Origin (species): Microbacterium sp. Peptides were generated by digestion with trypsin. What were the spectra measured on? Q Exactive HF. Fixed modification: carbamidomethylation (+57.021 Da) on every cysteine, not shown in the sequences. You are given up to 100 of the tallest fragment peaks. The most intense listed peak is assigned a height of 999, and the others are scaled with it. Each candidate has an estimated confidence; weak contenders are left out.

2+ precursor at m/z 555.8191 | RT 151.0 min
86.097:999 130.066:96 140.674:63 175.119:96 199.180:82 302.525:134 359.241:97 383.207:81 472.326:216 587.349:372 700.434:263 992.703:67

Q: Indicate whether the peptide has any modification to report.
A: Yes, this peptide carries cyclisation to pyroglutamate on the N-terminus.

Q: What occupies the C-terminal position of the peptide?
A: R = arginine.

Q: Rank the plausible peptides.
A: (-17.03)-QWLLDLLAR (prob. 99%)

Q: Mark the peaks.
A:
86.097: imm(L/I)
587.349: y5+
700.434: y6+
472.326: y4+
359.241: y3+
175.119: y1+
383.207: a3+

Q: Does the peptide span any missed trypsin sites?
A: Count: 0.

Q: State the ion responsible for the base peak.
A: The ion imm(L/I) accounts for m/z 86.097: the immonium ion of leucine or isoleucine.

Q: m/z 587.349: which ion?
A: Peak m/z 587.349 -> y5+: the last 5 residues (DLLAR), charge 1+.

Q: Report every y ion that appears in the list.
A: y1, y3, y4, y5 and y6.